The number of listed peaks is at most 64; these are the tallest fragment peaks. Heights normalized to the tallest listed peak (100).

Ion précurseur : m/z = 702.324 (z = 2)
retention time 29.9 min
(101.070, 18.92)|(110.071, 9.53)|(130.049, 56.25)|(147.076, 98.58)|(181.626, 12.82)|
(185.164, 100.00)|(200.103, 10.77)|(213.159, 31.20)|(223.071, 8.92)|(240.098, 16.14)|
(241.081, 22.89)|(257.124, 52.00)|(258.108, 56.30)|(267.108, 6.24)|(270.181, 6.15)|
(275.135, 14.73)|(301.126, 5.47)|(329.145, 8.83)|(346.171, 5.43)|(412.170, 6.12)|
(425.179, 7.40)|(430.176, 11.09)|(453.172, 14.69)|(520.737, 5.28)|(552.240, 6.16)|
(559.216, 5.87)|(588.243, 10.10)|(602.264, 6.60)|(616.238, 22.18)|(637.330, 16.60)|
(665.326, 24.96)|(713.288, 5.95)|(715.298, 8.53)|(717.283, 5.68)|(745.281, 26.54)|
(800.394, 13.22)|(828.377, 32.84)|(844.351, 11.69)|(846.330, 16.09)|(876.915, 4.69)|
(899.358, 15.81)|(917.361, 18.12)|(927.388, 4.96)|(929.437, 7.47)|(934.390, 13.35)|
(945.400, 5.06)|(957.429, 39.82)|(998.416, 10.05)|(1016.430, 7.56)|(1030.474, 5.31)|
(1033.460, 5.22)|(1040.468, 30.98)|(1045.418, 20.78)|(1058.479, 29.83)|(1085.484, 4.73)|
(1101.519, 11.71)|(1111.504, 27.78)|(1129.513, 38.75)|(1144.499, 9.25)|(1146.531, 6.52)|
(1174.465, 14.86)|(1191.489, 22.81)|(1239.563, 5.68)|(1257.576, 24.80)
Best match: IVGEEHYETAQQ (99%)
PTMs: none
Molecular formula: C60H90N16O23
Calculated mass: 1402.6365 Da
Intensity explained: 67%
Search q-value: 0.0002
Peptide ends: one end was not made by the enzyme
Order not shown by the fragments: I1-V2, E4-H6, Y7-E8
Peak assignments:
immonium Q	101.070
immonium H	110.071
y1-NH3	130.049
y1	147.076
a2	185.164
internal AQ	200.103
b2	213.159
y2-H2O	257.124
y2-NH3	258.108
internal EH	267.108
b3	270.181
y2	275.135
y3-NH3	329.145
y3	346.171
internal GEEH	453.172
b9-H2O++	520.737
internal EEHY	559.216
a6	637.330
b6	665.326
a8	929.437
b8	957.429
b9-H2O	1040.468
b9	1058.479
a10	1101.519
b10-H2O	1111.504
b10	1129.513
y10-NH3	1174.465
y10	1191.489
b11-H2O	1239.563
b11	1257.576

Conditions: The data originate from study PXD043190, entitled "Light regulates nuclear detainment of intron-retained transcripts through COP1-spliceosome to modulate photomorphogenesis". The analysed material came from Arabidopsis thaliana. The sample: genotype: DCS2 overexpression (YFP tag); treatment: immunoprecipitation bait DCS2 (YFP tag). Proteins were subjected to digestion with trypsin. Fragment spectra were generated by HCD and measured on Orbitrap Fusion.